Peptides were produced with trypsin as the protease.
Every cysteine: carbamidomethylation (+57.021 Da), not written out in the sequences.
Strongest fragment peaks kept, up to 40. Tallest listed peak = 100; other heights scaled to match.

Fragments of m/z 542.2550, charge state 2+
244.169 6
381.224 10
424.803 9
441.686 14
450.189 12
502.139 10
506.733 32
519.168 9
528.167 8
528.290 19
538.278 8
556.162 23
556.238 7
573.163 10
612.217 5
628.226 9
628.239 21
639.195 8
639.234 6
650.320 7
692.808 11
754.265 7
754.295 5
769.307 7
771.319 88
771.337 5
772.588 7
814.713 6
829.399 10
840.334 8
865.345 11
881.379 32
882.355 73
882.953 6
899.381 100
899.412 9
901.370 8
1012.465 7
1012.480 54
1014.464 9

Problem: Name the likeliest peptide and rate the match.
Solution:
1) ALQY(ph)FHPK 0.99

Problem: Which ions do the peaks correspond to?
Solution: 244.17 -> y2 | 381.22 -> y3 | 441.69 -> y6-17^2 | 450.19 -> y6^2 | 506.73 -> y7^2 | 528.29 -> y4 | 754.30 -> y5-17 | 771.32 -> y5 | 840.33 -> b6 | 882.36 -> y6-17 | 899.38 -> y6 | 1012.47 -> y7

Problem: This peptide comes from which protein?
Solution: Interferon-stimulated 20 kDa exonuclease-like 2 (ISG20L2, Q9H9L3), residues 270 to 277.